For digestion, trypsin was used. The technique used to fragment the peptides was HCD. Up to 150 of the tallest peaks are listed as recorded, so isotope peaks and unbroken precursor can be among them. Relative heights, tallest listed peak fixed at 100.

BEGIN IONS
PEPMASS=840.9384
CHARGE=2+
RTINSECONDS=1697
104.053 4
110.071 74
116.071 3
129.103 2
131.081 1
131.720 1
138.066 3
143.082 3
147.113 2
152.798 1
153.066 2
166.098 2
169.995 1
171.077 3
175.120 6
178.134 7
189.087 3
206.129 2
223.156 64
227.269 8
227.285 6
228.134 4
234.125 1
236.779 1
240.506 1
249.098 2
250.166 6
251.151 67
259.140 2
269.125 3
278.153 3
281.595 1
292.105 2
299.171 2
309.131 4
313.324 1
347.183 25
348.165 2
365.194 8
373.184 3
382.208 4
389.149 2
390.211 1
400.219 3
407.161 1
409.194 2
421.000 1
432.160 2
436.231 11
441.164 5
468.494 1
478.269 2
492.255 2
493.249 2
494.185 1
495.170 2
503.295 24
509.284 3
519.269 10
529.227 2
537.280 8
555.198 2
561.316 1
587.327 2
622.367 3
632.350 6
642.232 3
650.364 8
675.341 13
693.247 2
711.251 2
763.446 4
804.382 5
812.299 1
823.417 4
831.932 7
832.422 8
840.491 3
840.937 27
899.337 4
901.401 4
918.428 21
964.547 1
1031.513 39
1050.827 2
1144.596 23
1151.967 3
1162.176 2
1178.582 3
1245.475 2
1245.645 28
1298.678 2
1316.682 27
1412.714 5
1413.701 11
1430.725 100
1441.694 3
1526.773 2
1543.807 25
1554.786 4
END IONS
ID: HLNATIINEGDINTR
How sure: secure
Molecular formula: C70H117N23O25; Theoretical neutral mass: 1679.8591 Da; Error: +1.9 ppm; Matched intensity: 82%; Bond coverage: 12 of 14; Precursor neutral mass: 1679.862 Da
Labelled peaks: 110.071 (imm H); 175.120 (y1); 223.156 (a2); 228.134 (internal LN); 251.151 (b2); 259.140 (y2-NH3); 299.171 (internal LNA); 347.183 (b3-H2O); 348.165 (b3-NH3); 365.194 (b3); 373.184 (y3-NH3); 390.211 (y3); 400.219 (internal LNAT); 436.231 (b4); 503.295 (y4); 509.284 (a5); 519.269 (b5-H2O); 537.280 (b5); 622.367 (a6); 632.350 (b6-H2O); 650.364 (b6); 675.341 (y6); 763.446 (b7); 804.382 (y7); 831.932 (prec-H2O²⁺); 832.422 (prec-NH3²⁺); 840.937 (prec²⁺); 901.401 (y8-NH3); 918.428 (y8); 1031.513 (y9); 1144.596 (y10); 1178.582 (b11); 1245.645 (y11); 1298.678 (y12-H2O); 1316.682 (y12); 1412.714 (y13-H2O); 1413.701 (y13-NH3); 1430.725 (y13); 1526.773 (y14-NH3); 1543.807 (y14)